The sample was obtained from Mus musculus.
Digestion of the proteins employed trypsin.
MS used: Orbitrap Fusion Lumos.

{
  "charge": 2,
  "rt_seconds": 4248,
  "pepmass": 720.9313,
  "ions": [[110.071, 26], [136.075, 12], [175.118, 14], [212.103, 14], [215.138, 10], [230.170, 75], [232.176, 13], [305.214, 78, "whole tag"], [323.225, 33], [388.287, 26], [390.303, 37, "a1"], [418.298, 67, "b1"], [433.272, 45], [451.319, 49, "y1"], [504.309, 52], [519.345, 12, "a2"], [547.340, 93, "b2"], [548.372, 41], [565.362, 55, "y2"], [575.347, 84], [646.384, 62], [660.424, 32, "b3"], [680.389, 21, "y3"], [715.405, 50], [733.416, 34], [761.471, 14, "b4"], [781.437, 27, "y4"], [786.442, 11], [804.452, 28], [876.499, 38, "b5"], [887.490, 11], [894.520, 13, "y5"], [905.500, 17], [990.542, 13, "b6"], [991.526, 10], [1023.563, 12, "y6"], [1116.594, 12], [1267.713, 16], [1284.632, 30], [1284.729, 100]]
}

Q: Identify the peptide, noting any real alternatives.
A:
1. [TMTpro]-LEITDNK[TMTpro] (prob. 99%)